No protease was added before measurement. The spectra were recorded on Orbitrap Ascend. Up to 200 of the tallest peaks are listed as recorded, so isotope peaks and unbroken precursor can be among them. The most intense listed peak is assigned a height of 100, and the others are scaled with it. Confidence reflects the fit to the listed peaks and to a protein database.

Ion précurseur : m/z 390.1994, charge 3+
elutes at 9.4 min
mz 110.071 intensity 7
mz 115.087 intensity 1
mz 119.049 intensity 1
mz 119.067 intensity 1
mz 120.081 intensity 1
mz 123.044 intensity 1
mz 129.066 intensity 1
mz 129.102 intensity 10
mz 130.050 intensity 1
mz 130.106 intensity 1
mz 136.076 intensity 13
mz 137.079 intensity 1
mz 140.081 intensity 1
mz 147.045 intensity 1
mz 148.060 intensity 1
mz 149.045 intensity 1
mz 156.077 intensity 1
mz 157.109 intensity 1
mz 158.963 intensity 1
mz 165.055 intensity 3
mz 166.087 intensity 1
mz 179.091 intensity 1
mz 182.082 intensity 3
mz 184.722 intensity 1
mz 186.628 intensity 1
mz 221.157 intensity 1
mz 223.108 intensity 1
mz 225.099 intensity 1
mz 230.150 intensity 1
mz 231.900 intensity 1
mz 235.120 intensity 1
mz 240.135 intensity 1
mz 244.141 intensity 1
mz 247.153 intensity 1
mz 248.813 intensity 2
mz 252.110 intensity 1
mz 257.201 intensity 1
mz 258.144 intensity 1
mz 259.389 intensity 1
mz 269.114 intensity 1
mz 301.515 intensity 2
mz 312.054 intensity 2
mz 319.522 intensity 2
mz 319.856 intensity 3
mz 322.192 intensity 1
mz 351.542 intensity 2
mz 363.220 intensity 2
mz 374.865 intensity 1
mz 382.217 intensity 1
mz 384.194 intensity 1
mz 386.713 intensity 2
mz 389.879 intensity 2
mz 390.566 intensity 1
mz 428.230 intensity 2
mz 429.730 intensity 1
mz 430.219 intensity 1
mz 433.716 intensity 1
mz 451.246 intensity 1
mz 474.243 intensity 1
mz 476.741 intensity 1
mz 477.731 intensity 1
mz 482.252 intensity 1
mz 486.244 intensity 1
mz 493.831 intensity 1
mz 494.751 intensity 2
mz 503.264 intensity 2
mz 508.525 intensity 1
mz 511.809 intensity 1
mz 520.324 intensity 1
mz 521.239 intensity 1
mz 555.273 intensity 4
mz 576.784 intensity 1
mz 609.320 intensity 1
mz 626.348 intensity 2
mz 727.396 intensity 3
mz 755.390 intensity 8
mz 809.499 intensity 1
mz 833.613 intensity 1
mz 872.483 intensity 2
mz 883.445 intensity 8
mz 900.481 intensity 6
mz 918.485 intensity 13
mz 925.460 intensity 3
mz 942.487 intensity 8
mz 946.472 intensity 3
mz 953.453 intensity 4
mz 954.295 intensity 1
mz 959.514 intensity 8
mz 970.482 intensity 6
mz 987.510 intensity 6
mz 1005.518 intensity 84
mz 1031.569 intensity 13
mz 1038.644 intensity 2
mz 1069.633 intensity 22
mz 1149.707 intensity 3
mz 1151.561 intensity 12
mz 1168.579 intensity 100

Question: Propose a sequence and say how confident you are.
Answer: RSRSREQSY
Reliability: almost certain, 99%

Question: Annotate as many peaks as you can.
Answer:
mz,ion
182.082,y1
269.114,y2
244.141,b2
322.192,b5++
386.713,b6++
900.481,b7
987.510,b8
626.348,b5-NH3
755.390,b6-NH3
883.445,b7-NH3
970.482,b8-NH3
872.483,a7
959.514,a8
384.194,p-H2O+++
1168.579,p
136.076,imm(Y)
137.079,imm(Y) iso1